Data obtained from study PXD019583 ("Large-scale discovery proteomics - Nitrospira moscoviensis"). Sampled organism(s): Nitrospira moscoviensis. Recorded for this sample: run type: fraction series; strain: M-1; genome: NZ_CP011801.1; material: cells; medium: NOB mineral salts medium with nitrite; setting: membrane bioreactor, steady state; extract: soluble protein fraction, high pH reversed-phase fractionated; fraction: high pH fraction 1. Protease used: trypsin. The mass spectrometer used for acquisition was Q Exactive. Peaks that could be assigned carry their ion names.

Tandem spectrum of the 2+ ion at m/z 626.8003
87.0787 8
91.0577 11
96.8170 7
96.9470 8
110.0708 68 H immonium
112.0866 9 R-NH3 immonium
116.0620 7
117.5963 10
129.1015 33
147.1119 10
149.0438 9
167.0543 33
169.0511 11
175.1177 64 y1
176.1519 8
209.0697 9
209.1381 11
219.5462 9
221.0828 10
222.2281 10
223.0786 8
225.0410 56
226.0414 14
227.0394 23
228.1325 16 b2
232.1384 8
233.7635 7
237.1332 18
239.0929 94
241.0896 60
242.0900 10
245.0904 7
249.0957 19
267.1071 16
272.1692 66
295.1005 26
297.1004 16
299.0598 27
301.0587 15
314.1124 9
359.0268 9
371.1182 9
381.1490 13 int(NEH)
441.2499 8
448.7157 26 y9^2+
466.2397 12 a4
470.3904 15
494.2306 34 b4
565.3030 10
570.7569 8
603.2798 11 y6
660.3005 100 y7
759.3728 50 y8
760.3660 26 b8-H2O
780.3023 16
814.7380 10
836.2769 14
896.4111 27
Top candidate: INEHVGGANADR, near certain
Elemental formula: C50H81N19O19
Explained intensity: 34%
Bond coverage: 6 of 11
Taxon: Nitrospira moscoviensis
Observed mass: 1251.586 Da
Residues whose order the peaks leave open: I1-N2, G7-D11